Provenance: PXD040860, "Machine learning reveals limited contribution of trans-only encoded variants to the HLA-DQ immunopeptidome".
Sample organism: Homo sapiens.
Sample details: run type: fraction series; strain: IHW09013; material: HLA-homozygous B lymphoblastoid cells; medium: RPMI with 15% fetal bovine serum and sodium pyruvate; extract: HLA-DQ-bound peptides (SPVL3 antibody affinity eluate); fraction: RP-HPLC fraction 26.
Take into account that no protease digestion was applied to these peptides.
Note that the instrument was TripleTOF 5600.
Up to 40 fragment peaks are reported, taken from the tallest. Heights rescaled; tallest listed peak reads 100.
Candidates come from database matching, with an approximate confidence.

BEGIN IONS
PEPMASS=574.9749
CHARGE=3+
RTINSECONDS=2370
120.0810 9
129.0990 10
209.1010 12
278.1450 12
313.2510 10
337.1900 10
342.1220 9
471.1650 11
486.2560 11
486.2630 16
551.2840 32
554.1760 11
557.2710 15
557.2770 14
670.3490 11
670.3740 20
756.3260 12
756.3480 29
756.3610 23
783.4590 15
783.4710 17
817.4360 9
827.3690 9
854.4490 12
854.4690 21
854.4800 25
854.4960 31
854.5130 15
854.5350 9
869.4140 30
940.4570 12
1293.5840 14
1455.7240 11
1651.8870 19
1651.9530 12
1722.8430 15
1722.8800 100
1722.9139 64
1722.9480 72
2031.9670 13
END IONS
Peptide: APDEETLIALLAHAKM (99%)
Molecular formula: C76H127N19O24S; Share of listed intensity explained: 33%; Taxon: Homo sapiens; Order taken from the database: P2-L7, H13-A14, K15-M16
Ions assigned: 278.1450 y2; 486.2560 y4; 557.2770 y5; 670.3740 y6; 756.3480 b7; 783.4590 y7; 817.4360 y15-H2O++; 854.4960 y8; 869.4140 b8; 940.4570 b9; 1651.8870 y15; 1722.9139 p